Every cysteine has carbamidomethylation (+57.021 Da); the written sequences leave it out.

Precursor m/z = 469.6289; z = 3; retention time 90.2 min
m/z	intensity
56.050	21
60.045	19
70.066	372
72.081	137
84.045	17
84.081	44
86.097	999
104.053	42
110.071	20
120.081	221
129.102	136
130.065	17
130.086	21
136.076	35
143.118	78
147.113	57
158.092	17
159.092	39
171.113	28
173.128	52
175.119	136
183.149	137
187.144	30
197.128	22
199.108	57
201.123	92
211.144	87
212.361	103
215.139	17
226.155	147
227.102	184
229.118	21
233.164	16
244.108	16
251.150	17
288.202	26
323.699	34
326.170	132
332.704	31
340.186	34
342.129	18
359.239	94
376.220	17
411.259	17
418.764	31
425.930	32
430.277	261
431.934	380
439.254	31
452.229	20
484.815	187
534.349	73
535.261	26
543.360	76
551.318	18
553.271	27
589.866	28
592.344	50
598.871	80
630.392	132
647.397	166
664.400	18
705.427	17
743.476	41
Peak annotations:
y1	175.119
y2	288.202
y3	359.239
y4	430.277
y5	543.360
y6	630.392
y7	743.476
y9²⁺	484.815
y10²⁺	534.349
y11²⁺	598.871
y12²⁺	647.397
y12³⁺	431.934
b2	211.144
b3	340.186
b4	439.254
b6	664.400
b6²⁺	332.704
y1-NH3	158.092
y11-H2O²⁺	589.866
b6-H2O²⁺	323.699
a2	183.149
a4	411.259
int(LS-CO)	173.128
int(VP)	197.128
int(PE-CO)	199.108
int(LS)	201.123
int(PK)	226.155
int(PE)	227.102
int(EV)	229.118
int(PEV)	326.170
int(PEVPK)	551.318
imm(S)	60.045
imm(P)	70.066
imm(V)	72.081
imm(E-H2O)	84.045
imm(K-NH3)	84.081
imm(L/I)	86.097
Peptide: LPEVPKLSIAALR (99%)
Mods: none
Molecular formula: C65H115N17O17
Calculated mass: 1405.8657 Da
Matched intensity: 79%
Bond coverage: 11 of 12
Source protein: Large subunit ribosomal protein L18-A (CNAG_01224, J9VT96)
Residues: 93-105
Species: Cryptococcus neoformans
Measured neutral mass: 1405.865 Da
Order taken from the database: P5-K6

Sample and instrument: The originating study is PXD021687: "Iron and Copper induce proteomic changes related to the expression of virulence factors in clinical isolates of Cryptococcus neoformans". Origin (species): Cryptococcus neoformans VNI. The sample: strain: clinical isolate 2807 (VNI); material: cytoplasmic protein extract of yeast cells; medium: minimal medium. For digestion, trypsin was used. Data were collected on Q Exactive HF.